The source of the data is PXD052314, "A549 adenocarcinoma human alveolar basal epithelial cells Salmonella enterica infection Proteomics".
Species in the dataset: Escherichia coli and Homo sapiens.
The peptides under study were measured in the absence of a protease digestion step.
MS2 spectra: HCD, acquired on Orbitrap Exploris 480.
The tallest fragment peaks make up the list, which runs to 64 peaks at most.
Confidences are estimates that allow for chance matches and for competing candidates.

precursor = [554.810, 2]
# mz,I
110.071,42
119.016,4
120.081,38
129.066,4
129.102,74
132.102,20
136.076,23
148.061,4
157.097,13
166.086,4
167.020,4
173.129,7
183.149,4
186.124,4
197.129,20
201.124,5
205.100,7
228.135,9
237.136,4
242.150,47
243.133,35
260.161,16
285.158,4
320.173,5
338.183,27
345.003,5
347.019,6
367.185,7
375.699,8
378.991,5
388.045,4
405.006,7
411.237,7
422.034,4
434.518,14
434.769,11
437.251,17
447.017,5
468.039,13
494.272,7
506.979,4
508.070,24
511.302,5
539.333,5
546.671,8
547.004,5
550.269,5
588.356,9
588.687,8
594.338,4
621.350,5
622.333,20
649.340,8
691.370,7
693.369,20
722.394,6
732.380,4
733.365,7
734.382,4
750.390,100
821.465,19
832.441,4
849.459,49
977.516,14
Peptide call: SIHVGQAGVQI
How sure: confident
Modified residues: none; Formula: C48H81N15O15; Theoretical neutral mass: 1107.6037 Da; Bonds covered: 9 of 10; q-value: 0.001; Neutral mass: 1107.605 Da; Order not shown by the fragments: S1-I2
Annotated peaks:
ion	m/z
y1	132.102
y2	260.161
b2	201.124
b3	338.183
b4	437.251
b5	494.272
b6	622.333
b7	693.369
b8	750.390
b8++	375.699
b9	849.459
b10	977.516
y2-H2O	242.150
y2-NH3	243.133
b3-H2O	320.173
b8-H2O	732.380
b8-NH3	733.365
b8-NH3++	367.185
a2	173.129
a6	594.338
a8	722.394
a9	821.465
internal-AG	129.066
internal-VG-CO	129.102
internal-VG	157.097
internal-VQ	228.135
internal-HV	237.136
internal-VGQ	285.158
immonium H	110.071